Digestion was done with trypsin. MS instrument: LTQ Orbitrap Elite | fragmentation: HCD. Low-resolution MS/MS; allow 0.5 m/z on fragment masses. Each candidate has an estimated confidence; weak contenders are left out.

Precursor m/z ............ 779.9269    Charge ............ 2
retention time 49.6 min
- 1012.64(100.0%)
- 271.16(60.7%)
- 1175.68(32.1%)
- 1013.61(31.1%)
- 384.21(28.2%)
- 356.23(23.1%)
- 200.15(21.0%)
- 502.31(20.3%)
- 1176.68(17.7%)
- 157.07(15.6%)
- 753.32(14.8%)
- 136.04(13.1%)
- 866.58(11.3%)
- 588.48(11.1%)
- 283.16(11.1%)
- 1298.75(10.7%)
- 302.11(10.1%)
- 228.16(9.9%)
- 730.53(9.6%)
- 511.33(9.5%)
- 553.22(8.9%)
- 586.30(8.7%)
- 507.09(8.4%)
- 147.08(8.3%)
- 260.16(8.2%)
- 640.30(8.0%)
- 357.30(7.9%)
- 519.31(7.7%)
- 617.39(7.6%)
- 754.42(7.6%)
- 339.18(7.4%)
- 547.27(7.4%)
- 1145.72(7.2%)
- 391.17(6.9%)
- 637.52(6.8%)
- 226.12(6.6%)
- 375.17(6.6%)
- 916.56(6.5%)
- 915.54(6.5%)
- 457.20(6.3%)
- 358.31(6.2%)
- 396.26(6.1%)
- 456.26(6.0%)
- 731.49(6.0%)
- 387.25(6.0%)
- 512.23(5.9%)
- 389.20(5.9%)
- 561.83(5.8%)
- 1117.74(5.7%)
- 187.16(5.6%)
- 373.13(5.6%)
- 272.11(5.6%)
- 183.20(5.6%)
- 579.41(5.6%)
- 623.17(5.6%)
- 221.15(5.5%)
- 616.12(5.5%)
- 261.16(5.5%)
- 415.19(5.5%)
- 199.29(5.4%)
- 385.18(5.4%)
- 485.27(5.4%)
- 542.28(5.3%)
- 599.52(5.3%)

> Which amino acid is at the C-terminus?
Lysine, i.e. K.

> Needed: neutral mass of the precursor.
That works out to 1557.839 Da: (m/z − 1.00728) × 2.

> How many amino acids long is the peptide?
14 residues long.

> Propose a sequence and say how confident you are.
1. GVNIYPGQIDEILK, 0.99

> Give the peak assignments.
136.04 -> immonium Y; 147.08 -> y1; 157.07 -> b2; 260.16 -> y2; 271.16 -> b3; 356.23 -> a4 or y3-NH3; 373.13 -> y3; 384.21 -> b4; 385.18 -> b4 isotope; 485.27 -> y4-NH3; 502.31 -> y4; 507.09 -> y9++; 519.31 -> a5; 547.27 -> b5; 588.48 -> y10++; 617.39 -> y5; 730.53 -> y6; 731.49 -> y6 isotope; 915.54 -> y8; 1012.64 -> y9; 1013.61 -> y9 isotope; 1175.68 -> y10; 1176.68 -> y10 isotope

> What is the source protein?
Phenylacetate-coenzyme A ligase (Ccel_1392, B8I1E8, Ruminiclostridium cellulolyticum), residues 319 to 332.

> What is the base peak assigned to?
The annotation at m/z 1012.64 is y9, which stands for the last 9 residues (PGQIDEILK), charge 1+.